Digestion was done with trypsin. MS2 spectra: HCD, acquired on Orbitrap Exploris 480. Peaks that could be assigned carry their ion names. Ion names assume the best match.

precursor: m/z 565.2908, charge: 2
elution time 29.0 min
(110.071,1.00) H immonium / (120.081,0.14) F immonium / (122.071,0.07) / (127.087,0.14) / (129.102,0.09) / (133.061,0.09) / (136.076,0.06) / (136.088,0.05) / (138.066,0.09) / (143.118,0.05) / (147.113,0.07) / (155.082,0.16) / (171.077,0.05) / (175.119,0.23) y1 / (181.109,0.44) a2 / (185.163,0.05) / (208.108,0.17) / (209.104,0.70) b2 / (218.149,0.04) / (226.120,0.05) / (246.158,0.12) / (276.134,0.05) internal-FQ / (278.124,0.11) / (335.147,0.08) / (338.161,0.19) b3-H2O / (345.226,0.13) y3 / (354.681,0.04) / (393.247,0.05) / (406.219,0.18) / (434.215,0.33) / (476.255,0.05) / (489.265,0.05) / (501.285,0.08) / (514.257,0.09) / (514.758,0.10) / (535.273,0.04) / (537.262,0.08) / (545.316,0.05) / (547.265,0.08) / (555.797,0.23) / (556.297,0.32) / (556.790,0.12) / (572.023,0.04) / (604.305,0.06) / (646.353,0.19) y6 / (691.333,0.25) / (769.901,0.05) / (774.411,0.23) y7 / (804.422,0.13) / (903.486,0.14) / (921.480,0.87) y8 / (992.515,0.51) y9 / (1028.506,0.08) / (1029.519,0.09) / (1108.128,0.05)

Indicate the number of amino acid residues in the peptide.
Residues: 10.

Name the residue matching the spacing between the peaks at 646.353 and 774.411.
They sit 128.058 apart, and that matches glutamine (Q) (residue mass 128.059).

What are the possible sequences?
HAFQTAEGIR
Reliability: 0.99